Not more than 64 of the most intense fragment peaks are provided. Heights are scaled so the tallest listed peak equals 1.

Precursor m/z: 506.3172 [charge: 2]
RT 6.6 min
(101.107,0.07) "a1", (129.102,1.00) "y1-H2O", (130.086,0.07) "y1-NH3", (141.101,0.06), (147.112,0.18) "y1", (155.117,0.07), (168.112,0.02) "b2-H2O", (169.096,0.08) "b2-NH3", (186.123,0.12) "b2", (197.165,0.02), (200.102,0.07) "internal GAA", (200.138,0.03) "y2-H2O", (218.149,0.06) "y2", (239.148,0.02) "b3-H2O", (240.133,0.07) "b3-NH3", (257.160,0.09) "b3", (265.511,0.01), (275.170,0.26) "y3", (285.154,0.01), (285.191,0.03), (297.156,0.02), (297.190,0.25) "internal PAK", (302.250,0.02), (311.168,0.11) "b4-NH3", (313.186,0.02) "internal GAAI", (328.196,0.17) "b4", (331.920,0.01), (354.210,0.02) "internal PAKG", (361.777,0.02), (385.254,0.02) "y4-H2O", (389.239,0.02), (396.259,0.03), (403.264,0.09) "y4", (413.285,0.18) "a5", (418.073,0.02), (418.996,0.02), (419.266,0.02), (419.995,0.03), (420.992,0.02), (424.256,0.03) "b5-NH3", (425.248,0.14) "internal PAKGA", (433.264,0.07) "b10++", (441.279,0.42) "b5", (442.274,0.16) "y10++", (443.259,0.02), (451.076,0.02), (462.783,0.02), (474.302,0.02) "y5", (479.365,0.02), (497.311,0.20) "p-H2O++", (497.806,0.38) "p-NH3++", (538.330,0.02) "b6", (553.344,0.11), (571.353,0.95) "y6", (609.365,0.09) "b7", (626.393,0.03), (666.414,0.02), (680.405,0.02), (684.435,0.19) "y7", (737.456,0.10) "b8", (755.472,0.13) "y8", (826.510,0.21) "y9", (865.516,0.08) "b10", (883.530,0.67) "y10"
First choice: KGAAIPAKGAK 0.99
PTMs: none
Formula: C45H82N14O12
Calculated monoisotopic mass: 1010.6237 Da
Mass error: -3.8 ppm
Protein: Nucleolin (NCL, P19338)
Position in protein: 125-135
Observed mass: 1010.620 Da
Order taken from the database: none

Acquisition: Material from Homo sapiens was analysed. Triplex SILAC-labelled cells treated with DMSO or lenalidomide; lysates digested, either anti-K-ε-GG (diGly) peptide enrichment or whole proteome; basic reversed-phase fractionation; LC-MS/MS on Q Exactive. Sample conditions: extract: whole proteome; method: triplex SILAC (light/medium/heavy), basic reversed-phase fractionation, Q Exactive; silac mix: light lenalidomide 1 uM, medium lenalidomide 10 uM, heavy DMSO; fraction: 23. Protease used: trypsin. Fragmentation = HCD.